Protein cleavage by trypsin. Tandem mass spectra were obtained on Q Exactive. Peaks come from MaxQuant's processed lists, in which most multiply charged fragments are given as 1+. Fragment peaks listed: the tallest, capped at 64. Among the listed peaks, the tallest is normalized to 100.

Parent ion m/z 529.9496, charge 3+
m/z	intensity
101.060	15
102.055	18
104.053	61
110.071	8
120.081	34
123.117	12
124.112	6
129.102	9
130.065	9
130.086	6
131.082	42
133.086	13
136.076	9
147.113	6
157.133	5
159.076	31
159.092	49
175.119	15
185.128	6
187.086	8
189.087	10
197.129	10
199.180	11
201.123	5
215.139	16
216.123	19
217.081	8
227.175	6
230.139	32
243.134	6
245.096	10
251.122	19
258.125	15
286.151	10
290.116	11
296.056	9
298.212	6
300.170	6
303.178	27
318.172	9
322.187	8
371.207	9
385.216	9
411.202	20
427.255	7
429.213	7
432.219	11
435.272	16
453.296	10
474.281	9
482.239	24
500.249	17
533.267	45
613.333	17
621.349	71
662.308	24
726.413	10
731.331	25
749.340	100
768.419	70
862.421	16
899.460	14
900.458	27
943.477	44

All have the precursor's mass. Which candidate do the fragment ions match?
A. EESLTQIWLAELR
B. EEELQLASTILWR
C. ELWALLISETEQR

The peptide is ELWALLISETEQR (C).

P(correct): 99%
Annotated peaks: {"175.119": "y1", "303.178": "y2", "432.219": "y3", "533.267": "y4", "662.308": "y5", "749.340": "y6", "862.421": "y7", "243.134": "b2", "429.213": "b3", "500.249": "b4", "613.333": "b5", "726.413": "b6", "286.151": "y2-17", "731.331": "y6-18", "411.202": "b3-18", "482.239": "b4-18", "102.055": "a1", "215.139": "a2", "298.212": "int. ALL", "371.207": "int. LWA", "159.092": "W immonium"}